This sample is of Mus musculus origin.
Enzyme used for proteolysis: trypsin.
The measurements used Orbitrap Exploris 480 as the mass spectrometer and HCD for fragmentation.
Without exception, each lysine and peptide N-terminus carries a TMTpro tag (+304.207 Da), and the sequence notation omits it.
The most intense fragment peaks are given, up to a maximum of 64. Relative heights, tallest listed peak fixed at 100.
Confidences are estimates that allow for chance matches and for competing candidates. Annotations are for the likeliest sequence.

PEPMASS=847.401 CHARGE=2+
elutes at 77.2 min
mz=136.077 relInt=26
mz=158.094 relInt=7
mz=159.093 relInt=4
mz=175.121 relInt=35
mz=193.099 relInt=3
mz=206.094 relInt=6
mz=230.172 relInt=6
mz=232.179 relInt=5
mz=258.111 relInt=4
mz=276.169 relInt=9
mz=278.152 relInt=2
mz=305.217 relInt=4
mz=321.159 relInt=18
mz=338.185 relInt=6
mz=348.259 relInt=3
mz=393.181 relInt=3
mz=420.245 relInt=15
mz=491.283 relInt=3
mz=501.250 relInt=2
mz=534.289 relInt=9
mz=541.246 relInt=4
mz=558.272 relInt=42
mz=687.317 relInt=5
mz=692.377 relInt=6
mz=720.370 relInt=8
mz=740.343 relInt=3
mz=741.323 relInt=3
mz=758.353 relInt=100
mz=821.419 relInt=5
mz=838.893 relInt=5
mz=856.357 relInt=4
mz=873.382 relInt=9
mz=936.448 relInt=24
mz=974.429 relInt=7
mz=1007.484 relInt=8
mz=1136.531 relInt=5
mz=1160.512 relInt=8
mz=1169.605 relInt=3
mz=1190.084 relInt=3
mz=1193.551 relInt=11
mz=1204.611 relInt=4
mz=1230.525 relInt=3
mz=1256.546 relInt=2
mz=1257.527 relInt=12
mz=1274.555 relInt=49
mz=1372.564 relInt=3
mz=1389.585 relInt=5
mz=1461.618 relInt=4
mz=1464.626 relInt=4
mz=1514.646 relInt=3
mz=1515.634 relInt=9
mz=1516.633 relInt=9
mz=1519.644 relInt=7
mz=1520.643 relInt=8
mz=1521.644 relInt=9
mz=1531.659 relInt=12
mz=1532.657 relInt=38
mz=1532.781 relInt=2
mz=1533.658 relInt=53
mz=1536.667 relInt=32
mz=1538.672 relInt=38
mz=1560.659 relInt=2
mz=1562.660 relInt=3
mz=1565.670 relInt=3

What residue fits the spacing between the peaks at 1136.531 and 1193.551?
The separation is 57.020, consistent with glycine (G) at residue mass 57.021.

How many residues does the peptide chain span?
11 residues long.

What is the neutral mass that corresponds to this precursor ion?
Mass (neutral) 1692.787 Da, computed as (m/z − 1.00728) × 2.

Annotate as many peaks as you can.
y1	175.121
y2	338.185
y3	501.250
y4	558.272
y5	687.317
y6	758.353
y7	873.382
y8	974.429
y9	1160.512
y10	1274.555
b1	420.245
b2	534.289
b3	720.370
b4	821.419
b5	936.448
b6	1007.484
b7	1136.531
b8	1193.551
y1-NH3	158.094
y2-NH3	321.159
y4-NH3	541.246
y6-H2O	740.343
y6-NH3	741.323
y7-NH3	856.357
y10-H2O	1256.546
y10-NH3	1257.527
a3	692.377
p-NH3^2+	838.893
internal AEG	258.111
immonium Y	136.077
immonium W	159.093
cleaved tag	305.217

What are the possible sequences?
DNWTDAEGYYR (99%)

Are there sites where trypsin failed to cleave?
Missed cleavages: none.